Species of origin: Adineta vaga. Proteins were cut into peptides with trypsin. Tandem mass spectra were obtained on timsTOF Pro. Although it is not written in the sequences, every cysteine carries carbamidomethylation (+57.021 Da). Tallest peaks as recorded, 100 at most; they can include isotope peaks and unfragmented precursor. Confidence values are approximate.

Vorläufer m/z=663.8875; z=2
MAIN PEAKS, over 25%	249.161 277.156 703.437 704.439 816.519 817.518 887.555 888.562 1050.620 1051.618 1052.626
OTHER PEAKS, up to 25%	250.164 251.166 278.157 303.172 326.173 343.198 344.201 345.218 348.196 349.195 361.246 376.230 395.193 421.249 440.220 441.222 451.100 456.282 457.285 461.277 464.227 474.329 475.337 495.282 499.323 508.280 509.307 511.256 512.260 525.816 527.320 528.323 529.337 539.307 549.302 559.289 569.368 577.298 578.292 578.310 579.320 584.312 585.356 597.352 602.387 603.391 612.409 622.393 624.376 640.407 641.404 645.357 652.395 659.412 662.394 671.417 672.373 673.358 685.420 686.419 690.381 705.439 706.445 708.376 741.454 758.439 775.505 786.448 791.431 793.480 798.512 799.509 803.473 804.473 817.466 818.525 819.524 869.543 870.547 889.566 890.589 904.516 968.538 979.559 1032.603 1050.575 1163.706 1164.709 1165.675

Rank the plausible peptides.
YLYALTQILTK (high, 99%)

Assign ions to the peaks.
249.16 a2, 250.16 a2 13C, 277.16 b2, 278.16 b2 13C, 343.20 internal LTQ, 344.20 internal LTQ 13C, 361.25 y3, 440.22 b3, 441.22 b3 13C, 456.28 internal LTQI, 457.29 internal LTQI 13C, 461.28 internal LYAL, 474.33 y4, 475.34 y4 13C, 511.26 b4, 512.26 b4 13C, 525.82 y9++, 585.36 y5-NH3, 602.39 y5, 603.39 y5 13C, 685.42 y6-H2O, 703.44 y6, 704.44 y6 13C, 705.44 y6 13C2, 706.45 y6 13C3, 798.51 y7-H2O, 816.52 y7, 817.52 y7 13C, 818.53 y7 13C2, 819.52 y7 13C3, 869.54 y8-H2O, 870.55 y8-H2O 13C, 887.56 y8, 888.56 y8 13C, 889.57 y8 13C2, 1032.60 y9-H2O, 1050.62 y9, 1051.62 y9 13C, 1052.63 y9 13C2, 1163.71 y10, 1164.71 y10 13C

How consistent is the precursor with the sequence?
theoretical_mz=663.8870; error=+0.7 ppm.